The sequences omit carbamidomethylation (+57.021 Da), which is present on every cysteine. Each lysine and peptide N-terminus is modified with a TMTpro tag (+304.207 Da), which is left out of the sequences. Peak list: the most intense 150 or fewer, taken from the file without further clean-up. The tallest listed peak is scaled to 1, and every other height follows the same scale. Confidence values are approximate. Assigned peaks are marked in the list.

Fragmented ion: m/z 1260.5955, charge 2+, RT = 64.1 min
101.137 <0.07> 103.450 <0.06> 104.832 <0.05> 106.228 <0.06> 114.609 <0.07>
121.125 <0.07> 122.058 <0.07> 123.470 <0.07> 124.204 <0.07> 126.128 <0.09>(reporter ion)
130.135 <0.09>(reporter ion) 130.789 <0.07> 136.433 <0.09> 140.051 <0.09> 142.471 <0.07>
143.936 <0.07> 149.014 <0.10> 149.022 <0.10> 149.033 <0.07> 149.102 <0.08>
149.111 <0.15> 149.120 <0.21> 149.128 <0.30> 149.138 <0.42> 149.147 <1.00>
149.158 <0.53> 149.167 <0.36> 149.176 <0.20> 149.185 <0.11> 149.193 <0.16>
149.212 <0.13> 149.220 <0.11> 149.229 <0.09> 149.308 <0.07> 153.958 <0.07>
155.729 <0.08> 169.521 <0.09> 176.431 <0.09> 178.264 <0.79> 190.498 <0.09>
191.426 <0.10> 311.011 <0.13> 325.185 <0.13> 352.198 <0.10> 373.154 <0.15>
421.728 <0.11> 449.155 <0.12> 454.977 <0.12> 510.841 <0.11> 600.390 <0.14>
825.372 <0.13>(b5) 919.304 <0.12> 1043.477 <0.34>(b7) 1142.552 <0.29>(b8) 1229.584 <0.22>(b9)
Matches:
1. STGCDFAVSPNLM(ox)PM(ox)QQIST | uncertain

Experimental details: The sample was sourced from Mus musculus. Experimental condition: material: heart. Digestion protease: trypsin. Instrument: Orbitrap Fusion Lumos; fragmentation: HCD.